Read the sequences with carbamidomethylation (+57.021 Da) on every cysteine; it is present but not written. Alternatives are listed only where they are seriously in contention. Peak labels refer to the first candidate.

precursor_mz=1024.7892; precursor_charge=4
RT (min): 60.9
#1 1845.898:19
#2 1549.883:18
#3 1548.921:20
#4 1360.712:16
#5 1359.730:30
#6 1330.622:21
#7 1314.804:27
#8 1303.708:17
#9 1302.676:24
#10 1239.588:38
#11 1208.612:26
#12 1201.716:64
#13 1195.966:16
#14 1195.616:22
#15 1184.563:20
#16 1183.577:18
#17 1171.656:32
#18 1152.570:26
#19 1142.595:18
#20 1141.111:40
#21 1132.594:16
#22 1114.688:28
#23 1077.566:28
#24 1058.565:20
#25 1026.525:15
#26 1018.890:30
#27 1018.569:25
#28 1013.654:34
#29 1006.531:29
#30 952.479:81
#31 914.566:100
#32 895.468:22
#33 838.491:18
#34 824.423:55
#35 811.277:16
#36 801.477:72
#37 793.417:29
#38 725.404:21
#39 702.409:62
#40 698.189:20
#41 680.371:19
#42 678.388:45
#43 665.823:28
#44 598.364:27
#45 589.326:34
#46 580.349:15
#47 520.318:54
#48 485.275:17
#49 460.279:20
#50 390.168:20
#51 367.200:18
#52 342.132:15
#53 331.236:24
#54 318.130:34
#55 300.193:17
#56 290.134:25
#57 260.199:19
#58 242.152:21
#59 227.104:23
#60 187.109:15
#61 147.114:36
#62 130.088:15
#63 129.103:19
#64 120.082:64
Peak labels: 120.082 imm(F); 129.103 y1-H2O; 130.088 y1-NH3; 147.114 y1; 187.109 b2; 227.104 int. PE; 242.152 int. IQ; 300.193 b3; 331.236 y3; 342.132 int. DPE; 390.168 int. PEY; 460.279 y4; 485.275 b5; 580.349 b6-H2O; 589.326 y5; 598.364 b6; 702.409 y6; 801.477 y7; 914.566 y8; 1058.565 b10; 1114.688 y10; 1132.594 y22-NH3++; 1141.111 y22++; 1171.656 b11; 1201.716 y11; 1314.804 y12; 1359.730 b13; 1360.712 y26-NH3++; 1548.921 y14
Peptide matches:
1. SVIQGLFQQGLMGIEVDPEYGGTGASFLSTVLVIEELAK [0.98]
Mods: none; Elemental formula: C185H295N43O59S; Share of listed intensity explained: 49%; From protein: Short/branched chain specific acyl-CoA dehydrogenase, mitochondrial (ACADSB, P45954); Residues: 92-130; Taxon: Homo sapiens; Order taken from the database: S1-V2, Q4-G5, F7-G10, M12-G13, I14-D17, P18-A25, S26-F27, T30-V31, L37-A38

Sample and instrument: Species of origin: Homo sapiens. For digestion, trypsin was used. Fragmentation technique: HCD.